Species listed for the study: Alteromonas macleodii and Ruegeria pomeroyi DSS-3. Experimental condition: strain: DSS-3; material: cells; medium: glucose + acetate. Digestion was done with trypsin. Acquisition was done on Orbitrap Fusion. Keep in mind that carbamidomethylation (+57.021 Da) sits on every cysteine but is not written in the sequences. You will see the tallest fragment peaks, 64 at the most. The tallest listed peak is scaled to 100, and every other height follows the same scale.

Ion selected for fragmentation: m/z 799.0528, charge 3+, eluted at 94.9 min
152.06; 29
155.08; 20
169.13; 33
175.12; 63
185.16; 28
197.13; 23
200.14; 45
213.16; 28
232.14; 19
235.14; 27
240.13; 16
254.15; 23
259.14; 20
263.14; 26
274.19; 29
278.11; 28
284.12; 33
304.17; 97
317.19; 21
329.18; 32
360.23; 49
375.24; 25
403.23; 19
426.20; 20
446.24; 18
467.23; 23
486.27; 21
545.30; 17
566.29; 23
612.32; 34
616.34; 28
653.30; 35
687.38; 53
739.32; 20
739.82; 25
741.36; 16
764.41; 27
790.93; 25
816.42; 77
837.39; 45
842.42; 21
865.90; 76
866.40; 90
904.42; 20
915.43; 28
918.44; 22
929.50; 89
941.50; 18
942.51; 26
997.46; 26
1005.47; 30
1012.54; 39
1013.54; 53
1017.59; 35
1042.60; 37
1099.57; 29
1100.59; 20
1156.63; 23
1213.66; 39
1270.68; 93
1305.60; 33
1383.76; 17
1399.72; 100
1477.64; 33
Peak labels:
175.12 y1
232.14 y2
360.23 y3
612.32 y5
741.36 y6
904.42 y7
1005.47 y8
1305.60 y11
653.30 y11 2+
1477.64 y13
739.32 y13 2+
837.39 y15 2+
865.90 y16 2+
915.43 y17 2+
304.17 b3
403.23 b4
566.29 b5
375.24 a4
254.15 int. VGP
426.20 int. PVGDG
467.23 int. GFVY
739.82 y13 2+ iso1
866.40 y16 2+ iso1
First choice: VGFVYVGPVGDGGWTYEHDKGR, very high, 99%
PTMs: none
Explained intensity: 38%
Bond coverage: 14 of 21
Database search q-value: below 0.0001
Protein match: Bmp family protein (SPO0648, Q5LVQ2)
Species: Ruegeria pomeroyi
Probable co-eluting peptide: AKEGGNLLEAAVEAAR, 2+, precursor 799.93. Ions: b2 200.14, y3 317.19, b3 329.18, y4 446.24, y5 545.30, y6 616.34, y7 687.38, y8 816.42, y9 929.50, y11 1156.63, y12 1213.66, y13 1270.68, y14 1399.72